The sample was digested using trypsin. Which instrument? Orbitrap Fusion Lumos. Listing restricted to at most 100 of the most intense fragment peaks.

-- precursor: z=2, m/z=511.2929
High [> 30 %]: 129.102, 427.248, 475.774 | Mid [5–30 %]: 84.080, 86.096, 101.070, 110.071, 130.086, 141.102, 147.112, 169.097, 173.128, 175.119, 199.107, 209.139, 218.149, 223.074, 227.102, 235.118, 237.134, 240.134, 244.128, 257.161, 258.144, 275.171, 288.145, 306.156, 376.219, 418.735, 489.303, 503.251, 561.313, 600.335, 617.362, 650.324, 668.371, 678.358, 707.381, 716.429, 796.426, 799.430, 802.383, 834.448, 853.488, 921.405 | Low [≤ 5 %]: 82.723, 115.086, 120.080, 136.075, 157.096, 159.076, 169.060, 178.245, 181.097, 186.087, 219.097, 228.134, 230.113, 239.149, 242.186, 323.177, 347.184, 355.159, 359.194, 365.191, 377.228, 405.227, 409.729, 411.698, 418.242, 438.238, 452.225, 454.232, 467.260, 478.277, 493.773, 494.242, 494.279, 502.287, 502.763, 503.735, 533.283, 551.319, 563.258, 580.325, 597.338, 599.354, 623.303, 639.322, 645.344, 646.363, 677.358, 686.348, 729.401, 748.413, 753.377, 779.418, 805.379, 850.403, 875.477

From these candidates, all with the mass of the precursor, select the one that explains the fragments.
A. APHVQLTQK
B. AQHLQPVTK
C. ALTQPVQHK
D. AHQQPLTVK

Answer: A
Matched b and y ion counts: 16 for A, 4 for B, 4 for C and 4 for D.

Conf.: very high, 99%
Identified fragments:
ion	m/z
y7²⁺	427.248
y1-H2O	129.102
y8²⁺	475.774
y6	716.429
immonium H	110.071
y1	147.112
y7	853.488
y5	617.362
internal-HV	237.134
a2	141.102
immonium L/I	86.096
b3	306.156
internal-HV-CO	209.139
y2-NH3	258.144
y1-NH3	130.086
immonium Q	101.070
immonium K-NH3	84.080
b3-H2O	288.145
internal-PH	235.118
b2	169.097
y2-H2O	257.161
y4	489.303
y2	275.171
y7-NH3²⁺	418.735
y5-NH3	600.335
y3	376.219
internal-HVQL	478.277
prec-H2O²⁺	502.287
b4	405.227
b7-H2O	729.401
y7-H2O²⁺	418.242
b5	533.283
y5-H2O	599.354
b8	875.477
y8-NH3²⁺	467.260
b6	646.363
a4	377.228
internal-TQ	230.113
internal-HVQ	365.191
internal-VQ	228.134
y3-NH3	359.194
b8²⁺	438.238